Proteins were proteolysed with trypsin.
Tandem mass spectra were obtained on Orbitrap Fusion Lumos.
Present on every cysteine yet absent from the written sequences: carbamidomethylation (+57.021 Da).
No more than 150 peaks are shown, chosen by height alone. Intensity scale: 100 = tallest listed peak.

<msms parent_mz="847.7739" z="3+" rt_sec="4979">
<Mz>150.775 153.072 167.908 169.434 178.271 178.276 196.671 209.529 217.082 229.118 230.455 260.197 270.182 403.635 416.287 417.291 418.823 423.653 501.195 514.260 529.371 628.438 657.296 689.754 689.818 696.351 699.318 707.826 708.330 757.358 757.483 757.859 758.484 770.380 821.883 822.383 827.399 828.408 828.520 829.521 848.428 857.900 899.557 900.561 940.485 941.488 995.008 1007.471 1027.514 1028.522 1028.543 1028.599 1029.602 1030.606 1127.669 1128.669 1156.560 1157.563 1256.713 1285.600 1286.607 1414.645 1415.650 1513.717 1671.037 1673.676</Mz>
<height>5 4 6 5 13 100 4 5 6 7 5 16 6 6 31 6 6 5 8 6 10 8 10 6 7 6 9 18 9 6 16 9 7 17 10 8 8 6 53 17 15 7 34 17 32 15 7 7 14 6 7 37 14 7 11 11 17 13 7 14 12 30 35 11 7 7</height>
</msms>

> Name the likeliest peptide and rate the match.
(+42.01)-SENQRLGLSEEEVEAAEVLGVLK (prob. 99%)

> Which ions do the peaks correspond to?
217.082: internal SE | 229.118: internal EV | 260.197: y2 | 270.182: internal VLG | 416.287: y4 | 417.291: y4 13C | 501.195: b4 | 514.260: b9++ | 529.371: y5 | 628.438: y6 | 657.296: b5 | 699.318: b12-NH3++ | 707.826: b12++ | 708.330: b12++ 13C | 757.358: b13++ | 757.483: y7 | 757.859: b13++ 13C | 758.484: y7 13C | 770.380: b6 | 821.883: b14++ | 822.383: b14++ 13C | 827.399: b7 | 828.408: b7 13C | 828.520: y8 | 829.521: y8 13C | 899.557: y9 | 900.561: y9 13C | 940.485: b8 | 941.488: b8 13C | 1027.514: b9 | 1028.522: b9 13C | 1028.599: y10 | 1029.602: y10 13C | 1030.606: y10 13C2 | 1127.669: y11 | 1128.669: y11 13C | 1156.560: b10 | 1157.563: b10 13C | 1256.713: y12 | 1285.600: b11 | 1286.607: b11 13C | 1414.645: b12 | 1415.650: b12 13C | 1513.717: b13

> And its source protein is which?
Transcriptional repressor OPI1 (OPI1, P21957), residues 2 to 24.